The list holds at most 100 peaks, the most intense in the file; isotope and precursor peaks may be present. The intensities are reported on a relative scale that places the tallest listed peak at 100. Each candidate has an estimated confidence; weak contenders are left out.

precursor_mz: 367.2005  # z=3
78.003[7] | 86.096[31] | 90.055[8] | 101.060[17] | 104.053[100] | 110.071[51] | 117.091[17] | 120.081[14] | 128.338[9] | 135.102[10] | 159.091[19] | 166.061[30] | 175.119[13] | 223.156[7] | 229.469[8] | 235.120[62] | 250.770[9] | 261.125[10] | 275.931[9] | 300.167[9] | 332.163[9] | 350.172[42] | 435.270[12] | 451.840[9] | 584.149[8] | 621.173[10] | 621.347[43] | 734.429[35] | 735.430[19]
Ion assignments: imm. M at 104.053 | internal PH at 235.120 | imm. H at 110.071 | y4 at 621.347 | y5 at 734.429 | imm. L/I at 86.096 | imm. W at 159.091 | y5 13C at 735.430 | imm. F at 120.081 | y1 at 175.119 | y3 at 435.270
Ranked matches: {"MPHLWFLR": "very strong"}
Modifications: none
Monoisotopic mass: 1098.5797 Da
Mass error: -0.0 ppm
Bonds covered: 4 of 7
Observed mass: 1098.580 Da
Stretches of unproven order: M1-H3, F6-L7

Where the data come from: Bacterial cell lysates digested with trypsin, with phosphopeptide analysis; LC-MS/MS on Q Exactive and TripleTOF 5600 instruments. Sample details: organism: Helicobacter pylori. Protease used: trypsin.